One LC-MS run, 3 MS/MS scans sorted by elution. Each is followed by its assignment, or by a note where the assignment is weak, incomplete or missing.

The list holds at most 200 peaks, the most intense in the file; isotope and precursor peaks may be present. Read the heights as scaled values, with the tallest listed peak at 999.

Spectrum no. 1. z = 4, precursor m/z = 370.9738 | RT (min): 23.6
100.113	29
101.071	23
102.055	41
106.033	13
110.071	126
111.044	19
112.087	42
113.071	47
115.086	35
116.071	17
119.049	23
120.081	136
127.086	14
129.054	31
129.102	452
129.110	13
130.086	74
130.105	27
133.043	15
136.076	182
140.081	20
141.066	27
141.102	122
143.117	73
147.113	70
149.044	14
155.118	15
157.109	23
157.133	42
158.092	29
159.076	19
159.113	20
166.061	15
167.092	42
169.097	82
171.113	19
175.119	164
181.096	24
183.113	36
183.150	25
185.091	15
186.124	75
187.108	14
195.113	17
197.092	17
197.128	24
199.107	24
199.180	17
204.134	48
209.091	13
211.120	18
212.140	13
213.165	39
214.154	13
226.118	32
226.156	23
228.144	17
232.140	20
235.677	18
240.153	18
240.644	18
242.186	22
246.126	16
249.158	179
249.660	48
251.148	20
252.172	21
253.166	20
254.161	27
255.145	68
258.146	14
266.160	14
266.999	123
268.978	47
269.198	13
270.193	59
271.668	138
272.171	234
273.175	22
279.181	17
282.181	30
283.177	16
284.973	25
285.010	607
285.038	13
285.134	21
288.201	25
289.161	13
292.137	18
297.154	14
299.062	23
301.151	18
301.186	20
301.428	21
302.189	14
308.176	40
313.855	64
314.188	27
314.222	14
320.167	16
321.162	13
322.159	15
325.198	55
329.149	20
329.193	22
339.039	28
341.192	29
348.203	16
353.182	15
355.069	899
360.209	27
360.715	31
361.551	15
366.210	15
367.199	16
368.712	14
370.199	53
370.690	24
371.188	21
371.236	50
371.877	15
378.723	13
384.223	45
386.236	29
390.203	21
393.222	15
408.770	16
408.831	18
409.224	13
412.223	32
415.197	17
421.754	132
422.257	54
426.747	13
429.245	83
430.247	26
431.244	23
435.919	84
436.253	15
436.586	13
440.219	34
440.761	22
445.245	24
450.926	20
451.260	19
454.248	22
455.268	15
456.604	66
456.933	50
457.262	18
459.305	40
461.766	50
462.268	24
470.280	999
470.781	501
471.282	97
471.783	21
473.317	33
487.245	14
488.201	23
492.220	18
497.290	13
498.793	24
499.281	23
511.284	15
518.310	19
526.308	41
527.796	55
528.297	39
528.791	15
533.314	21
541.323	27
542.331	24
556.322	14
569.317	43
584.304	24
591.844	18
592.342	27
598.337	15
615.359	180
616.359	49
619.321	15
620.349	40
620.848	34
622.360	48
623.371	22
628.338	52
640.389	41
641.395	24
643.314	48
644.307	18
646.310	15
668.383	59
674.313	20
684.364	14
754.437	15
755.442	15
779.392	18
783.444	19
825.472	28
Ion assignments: 470.280 -> y8^2; 470.781 -> y8^2+i; 272.171 -> y2; 615.359 -> y5; 175.119 -> y1; 271.668 -> b4^2; 120.081 -> immonium F; 421.754 -> y7^2; 471.282 -> y8^2+2i; 429.245 -> internal-KK(+57.02)D; 186.124 -> y3^2; 255.145 -> y2-NH3; 456.604 -> y11^3; 313.855 -> y8^3; 668.383 -> internal-PARPFV; 527.796 -> y9^2; 325.198 -> internal-PAR; 422.257 -> y7^2+i; 461.766 -> y8-NH3^2; 616.359 -> y5+i; 622.360 -> b5-NH3; 569.317 -> internal-PARPF; 112.087 -> immonium R-NH3; 620.349 -> y10^2; 528.297 -> y9^2+i; 620.848 -> y10^2+i; 386.236 -> y6^2; 158.092 -> y1-NH3; 825.472 -> y7-NH3; 314.188 -> y8^3+i; 254.161 -> y2-H2O; 430.247 -> internal-KK(+57.02)D+i; 462.268 -> y8-NH3^2+i; 157.109 -> y1-H2O; 273.175 -> y2+i; 242.186 -> b2; 471.783 -> y8^2+3i; 251.148 -> y4-NH3^2; 518.310 -> y4; 598.337 -> y5-NH3; 754.437 -> y6-NH3; 214.154 -> b3^2
Candidate: IKK(+57.02)DPARPFVPR, 40% or (+57.02)-IKKDPARPFVPR, 25% or IKKD(+57.02)PARPFVPR, 10%
The fragments leave the site open.

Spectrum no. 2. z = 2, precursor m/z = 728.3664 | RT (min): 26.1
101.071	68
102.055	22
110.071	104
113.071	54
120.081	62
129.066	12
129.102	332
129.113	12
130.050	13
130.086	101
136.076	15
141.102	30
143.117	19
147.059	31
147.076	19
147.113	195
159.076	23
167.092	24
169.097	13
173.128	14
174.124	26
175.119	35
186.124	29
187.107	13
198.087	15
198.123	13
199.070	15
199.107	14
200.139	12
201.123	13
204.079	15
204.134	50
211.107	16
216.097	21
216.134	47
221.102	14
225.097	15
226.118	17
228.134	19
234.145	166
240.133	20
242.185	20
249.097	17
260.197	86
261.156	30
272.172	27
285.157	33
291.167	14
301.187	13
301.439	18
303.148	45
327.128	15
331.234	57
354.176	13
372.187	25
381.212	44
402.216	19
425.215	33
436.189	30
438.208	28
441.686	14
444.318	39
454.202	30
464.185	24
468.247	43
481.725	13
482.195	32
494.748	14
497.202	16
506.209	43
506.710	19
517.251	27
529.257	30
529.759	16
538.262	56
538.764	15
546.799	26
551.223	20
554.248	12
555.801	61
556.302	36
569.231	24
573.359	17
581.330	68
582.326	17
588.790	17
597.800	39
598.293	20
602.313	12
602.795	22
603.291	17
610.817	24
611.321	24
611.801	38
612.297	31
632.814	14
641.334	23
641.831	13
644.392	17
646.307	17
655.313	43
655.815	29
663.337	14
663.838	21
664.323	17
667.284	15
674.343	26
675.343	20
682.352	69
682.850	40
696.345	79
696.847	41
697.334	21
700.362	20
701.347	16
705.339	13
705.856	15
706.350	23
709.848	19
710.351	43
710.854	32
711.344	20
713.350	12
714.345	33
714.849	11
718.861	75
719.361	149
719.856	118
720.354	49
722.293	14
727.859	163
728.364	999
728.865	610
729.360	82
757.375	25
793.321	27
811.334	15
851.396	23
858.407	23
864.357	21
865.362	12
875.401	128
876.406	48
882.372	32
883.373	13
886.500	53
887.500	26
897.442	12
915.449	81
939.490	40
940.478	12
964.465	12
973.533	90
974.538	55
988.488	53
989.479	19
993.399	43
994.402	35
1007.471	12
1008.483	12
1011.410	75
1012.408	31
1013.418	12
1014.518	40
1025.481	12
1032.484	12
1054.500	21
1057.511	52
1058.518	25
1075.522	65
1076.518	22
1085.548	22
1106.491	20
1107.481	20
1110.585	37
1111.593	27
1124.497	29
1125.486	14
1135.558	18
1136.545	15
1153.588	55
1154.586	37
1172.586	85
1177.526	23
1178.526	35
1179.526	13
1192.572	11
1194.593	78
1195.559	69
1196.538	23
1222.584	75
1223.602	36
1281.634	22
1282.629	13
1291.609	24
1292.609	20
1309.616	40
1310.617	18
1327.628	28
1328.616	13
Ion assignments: 728.364 -> precursor^2; 728.865 -> precursor^2+i; 129.102 -> y1-H2O; 147.113 -> y1; 234.145 -> y2; 719.361 -> precursor-H2O^2; 875.401 -> b7; 719.856 -> precursor-H2O^2+i; 130.086 -> y1-NH3; 729.360 -> precursor^2+2i; 696.345 -> y6; 1194.593 -> a10; 1222.584 -> b10; 581.330 -> y5; 1075.522 -> b9; 120.081 -> immonium F; 538.262 -> b9^2; 1153.588 -> y10; 988.488 -> b8; 1057.511 -> b9-H2O; 720.354 -> precursor-H2O^2+2i; 876.406 -> b7+i; 216.134 -> y2-H2O; 303.148 -> b2; 381.212 -> y3; 468.247 -> y4; 655.313 -> b11^2; 1309.616 -> b11; 939.490 -> y8; 611.801 -> b10^2; 1154.586 -> y10+i; 147.059 -> a1; 612.297 -> b10^2+i; 529.257 -> b9-H2O^2; 655.815 -> b11^2+i; 438.208 -> b7^2; 517.251 -> b4; 1058.518 -> b9-H2O+i; 1291.609 -> b11-H2O; 641.334 -> y11^2; 602.795 -> b10-H2O^2; 1076.518 -> b9+i; 1054.500 -> y9; 1292.609 -> b11-H2O+i; 402.216 -> b3; 1135.558 -> y10-H2O; 1310.617 -> b11+i; 603.291 -> b10-H2O^2+i; 646.307 -> b11-H2O^2; 529.759 -> b9-H2O^2+i; 538.764 -> b9^2+i; 1136.545 -> y10-NH3; 494.748 -> b8^2; 641.831 -> y11^2+i; 129.113 -> immonium R
Candidate: (+43.01)-MKVDRSDLSFSK, 80% or MK(+43.01)VDRSDLSFSK, 5%
The fragments leave the site open.
Source protein: Beta-2-microglobulin (B2M, P30441); Protein's organism: Equus caballus

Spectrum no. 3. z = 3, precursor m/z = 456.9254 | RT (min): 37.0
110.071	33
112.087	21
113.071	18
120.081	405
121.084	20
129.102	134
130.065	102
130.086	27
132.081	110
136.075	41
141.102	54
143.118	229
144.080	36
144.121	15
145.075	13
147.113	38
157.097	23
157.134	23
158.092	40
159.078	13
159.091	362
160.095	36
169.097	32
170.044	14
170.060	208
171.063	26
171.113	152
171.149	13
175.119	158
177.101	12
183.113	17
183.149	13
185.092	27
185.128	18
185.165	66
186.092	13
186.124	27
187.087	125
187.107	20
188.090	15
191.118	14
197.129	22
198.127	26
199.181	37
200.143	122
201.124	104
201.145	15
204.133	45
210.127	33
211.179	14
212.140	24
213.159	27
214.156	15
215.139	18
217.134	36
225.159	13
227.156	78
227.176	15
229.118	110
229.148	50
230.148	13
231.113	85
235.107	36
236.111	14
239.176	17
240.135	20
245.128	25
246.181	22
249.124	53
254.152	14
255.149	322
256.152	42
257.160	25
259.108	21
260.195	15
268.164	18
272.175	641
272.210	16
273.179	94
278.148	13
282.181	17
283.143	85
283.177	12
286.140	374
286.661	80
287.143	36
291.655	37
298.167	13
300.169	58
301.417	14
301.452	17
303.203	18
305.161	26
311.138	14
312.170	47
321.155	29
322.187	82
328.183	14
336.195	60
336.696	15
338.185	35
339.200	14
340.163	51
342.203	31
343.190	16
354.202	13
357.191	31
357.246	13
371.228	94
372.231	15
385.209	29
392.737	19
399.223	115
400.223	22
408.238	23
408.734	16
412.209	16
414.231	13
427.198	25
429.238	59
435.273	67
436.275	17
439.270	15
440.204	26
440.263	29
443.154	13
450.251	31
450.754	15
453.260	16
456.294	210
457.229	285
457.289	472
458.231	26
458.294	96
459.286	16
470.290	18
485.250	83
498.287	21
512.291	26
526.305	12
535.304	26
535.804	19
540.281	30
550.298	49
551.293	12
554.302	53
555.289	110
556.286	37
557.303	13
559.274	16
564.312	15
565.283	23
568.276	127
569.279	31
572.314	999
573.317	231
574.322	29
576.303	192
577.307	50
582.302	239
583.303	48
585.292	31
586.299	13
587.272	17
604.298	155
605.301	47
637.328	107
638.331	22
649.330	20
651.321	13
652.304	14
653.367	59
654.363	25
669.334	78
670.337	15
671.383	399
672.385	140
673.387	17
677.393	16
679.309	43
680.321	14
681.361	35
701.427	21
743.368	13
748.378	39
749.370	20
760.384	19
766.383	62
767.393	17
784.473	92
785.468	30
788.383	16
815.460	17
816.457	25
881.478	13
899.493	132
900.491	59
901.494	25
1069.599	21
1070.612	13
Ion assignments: 572.314 -> y5; 272.175 -> y2; 671.383 -> y6; 286.140 -> internal-GLD; 159.091 -> immonium W; 573.317 -> y5+i; 175.119 -> y1; 672.385 -> y6+i; 899.493 -> y8; 399.223 -> internal-IGLD; 555.289 -> y5-NH3; 273.179 -> y2+i; 784.473 -> y7; 286.661 -> y5^2; 336.195 -> y6^2; 900.491 -> y8+i; 300.169 -> b2; 229.148 -> y4^2; 158.092 -> y1-NH3; 287.143 -> internal-GLD+i; 160.095 -> immonium W+i; 357.191 -> b3; 342.203 -> internal-LDL; 450.251 -> y8^2; 385.209 -> internal-LVN(+0.98)G; 574.322 -> y5+2i; 440.263 -> y4-NH3; 535.304 -> y10^2; 901.494 -> y8+2i; 400.223 -> internal-IGLD+i; 112.087 -> immonium R-NH3; 1069.599 -> y10; 392.737 -> y7^2; 535.804 -> y10^2+i; 673.387 -> y6+2i; 450.754 -> y8^2+i; 336.696 -> y6^2+i; 881.478 -> y8-H2O; 278.148 -> y5-NH3^2; 283.177 -> internal-GKP
Candidate: WIGLDLVN(+0.98)GKPR, 99%
Precursor mass error: -1.3 ppm; Bonds covered: 9 of 11; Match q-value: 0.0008; Source protein: T-complex protein 1 subunit alpha (TCP1, A0A3Q2HLJ5); Protein's organism: Equus caballus; Order taken from the database: W1-I2, G9-K10

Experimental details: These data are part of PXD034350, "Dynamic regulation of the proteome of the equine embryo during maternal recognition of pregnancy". Source species: Equus caballus. Embryo samples concentrated on 10K Amicon filters, short SDS-PAGE, in-gel reduction, alkylation, LysC and trypsin digestion; nano-LC on a 50 cm C18 EasySpray column coupled to a Q Exactive HF-X, data-dependent acquisition, MaxQuant analysis. Sample conditions: material: embryo (conceptus). The protein sample was treated with trypsin for digestion. Fragmentation used: HCD.